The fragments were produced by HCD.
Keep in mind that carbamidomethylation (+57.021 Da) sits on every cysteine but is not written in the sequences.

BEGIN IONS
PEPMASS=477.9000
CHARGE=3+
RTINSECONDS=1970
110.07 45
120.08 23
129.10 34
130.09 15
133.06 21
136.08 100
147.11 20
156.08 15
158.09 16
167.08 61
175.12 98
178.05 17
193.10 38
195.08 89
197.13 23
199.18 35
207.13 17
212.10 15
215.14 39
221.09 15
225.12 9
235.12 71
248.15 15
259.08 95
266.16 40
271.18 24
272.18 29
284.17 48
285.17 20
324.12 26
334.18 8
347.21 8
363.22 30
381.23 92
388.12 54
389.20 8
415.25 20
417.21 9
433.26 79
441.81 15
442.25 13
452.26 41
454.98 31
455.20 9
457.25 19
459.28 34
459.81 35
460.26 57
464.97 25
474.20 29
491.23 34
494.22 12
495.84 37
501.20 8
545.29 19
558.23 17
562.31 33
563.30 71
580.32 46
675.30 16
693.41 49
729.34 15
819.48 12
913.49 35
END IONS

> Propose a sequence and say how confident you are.
* EM[Oxidation]EIGYIQAPHK, 90%

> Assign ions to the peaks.
136.08  imm Y
259.08  b2-H2O
381.23  y3
563.30  y5-NH3
388.12  b3-H2O
693.41  y6
284.17  y2
580.32  y5
110.07  imm H
452.26  y4
266.16  y2-H2O
913.49  y8
129.10  y1-H2O
363.22  y3-H2O
147.11  y1
457.25  y8++
558.23  b5-H2O
675.30  b6-CH4SO
130.09  y1-NH3
347.21  y6++
501.20  b4-H2O
334.18  internal-IGY